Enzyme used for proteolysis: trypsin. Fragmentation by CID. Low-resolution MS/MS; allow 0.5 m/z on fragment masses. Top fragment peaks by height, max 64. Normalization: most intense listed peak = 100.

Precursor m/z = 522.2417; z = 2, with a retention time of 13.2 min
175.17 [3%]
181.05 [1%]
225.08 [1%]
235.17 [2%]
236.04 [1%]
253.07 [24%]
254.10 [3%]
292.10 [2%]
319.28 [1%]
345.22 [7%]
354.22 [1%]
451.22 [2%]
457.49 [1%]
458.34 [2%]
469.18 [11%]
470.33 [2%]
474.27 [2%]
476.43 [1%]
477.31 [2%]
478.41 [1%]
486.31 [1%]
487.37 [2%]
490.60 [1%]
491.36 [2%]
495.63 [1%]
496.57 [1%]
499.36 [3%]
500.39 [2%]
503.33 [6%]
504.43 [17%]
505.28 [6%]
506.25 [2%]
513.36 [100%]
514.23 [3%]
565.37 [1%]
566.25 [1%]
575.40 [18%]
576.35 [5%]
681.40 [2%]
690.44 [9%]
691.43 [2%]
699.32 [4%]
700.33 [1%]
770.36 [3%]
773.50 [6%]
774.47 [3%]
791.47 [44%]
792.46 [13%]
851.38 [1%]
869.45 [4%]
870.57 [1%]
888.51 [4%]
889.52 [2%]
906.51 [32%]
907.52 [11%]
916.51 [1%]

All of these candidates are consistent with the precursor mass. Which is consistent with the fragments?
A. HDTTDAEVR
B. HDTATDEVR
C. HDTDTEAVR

Answer: C, HDTDTEAVR. Totals of matched b and y ions: 10 for A, 9 for B and 14 for C.

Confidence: 99%
Marked peaks: y(1) 175.17 | y(3) 345.22 | y(4) 474.27 | y(5) 575.40 | y(6) 690.44 | y(7) 791.47 | y(8) 906.51 | b(2) 253.07 | b(4) 469.18 | b(6) 699.32 | b(7) 770.36 | b(8) 869.45 | y(7)-H2O 773.50 | y(8)-H2O 888.51 | b(2)-H2O 235.17 | parent-H2O²⁺ 513.36 | b(4) 13C 470.33 | y(5) 13C 576.35 | y(6) 13C 691.43 | b(6) 13C 700.33 | y(7) 13C 792.46 | b(8) 13C 870.57 | y(8) 13C 907.52